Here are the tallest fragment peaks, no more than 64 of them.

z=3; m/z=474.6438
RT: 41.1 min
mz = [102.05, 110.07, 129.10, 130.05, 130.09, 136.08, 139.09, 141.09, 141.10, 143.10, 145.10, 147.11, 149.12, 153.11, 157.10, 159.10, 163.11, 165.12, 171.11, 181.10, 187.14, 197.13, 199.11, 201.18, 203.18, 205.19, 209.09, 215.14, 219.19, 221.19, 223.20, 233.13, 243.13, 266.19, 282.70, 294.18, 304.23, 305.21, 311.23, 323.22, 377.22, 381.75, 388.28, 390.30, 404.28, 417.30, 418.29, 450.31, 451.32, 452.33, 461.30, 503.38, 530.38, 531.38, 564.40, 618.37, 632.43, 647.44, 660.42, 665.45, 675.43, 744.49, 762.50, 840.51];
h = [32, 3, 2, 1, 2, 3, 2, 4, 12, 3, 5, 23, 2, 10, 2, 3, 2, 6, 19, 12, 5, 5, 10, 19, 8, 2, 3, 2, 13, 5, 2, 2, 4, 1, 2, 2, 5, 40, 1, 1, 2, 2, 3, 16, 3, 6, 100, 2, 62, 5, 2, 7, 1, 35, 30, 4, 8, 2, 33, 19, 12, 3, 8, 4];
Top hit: (+304.21)-ILEPTLK(+304.21), 99%
Modifications: an iTRAQ 8-plex tag on the N-terminus and an iTRAQ 8-plex tag on K7
Theoretical neutral mass: 1420.9115 Da
Precursor error: -1.3 ppm
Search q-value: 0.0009
Protein match: Vitamin D-binding protein (GC, A0A8C2RP84)
Organism: Capra hircus
Measured neutral mass: 1420.910 Da
Assignments: {"102.05": "E immonium", "171.11": "int(PT-CO)", "181.10": "int(PT-H2O)", "187.14": "int(TL-CO)", "197.13": "int(TL-H2O)", "199.11": "int(PT)", "215.14": "int(TL)", "243.13": "int(LE)", "282.70": "y2++", "305.21": "tag ion", "381.75": "y4++", "390.30": "a1+", "418.29": "b1+", "451.32": "y1+", "503.38": "a2+", "531.38": "b2+", "564.40": "y2+", "632.43": "a3+", "647.44": "y3-H2O+", "660.42": "b3+", "665.45": "y3+", "744.49": "y4-H2O+", "762.50": "y4+", "840.51": "b5-H2O+"}

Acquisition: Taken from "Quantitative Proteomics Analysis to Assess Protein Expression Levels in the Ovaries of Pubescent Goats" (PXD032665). Sample origin: Capra hircus. Sample details: strain: Anhui white goat; material: ovary; itraq mix: prepubertal and pubertal ovaries. Proteins were digested with trypsin. The measurements were made on Q Exactive HF.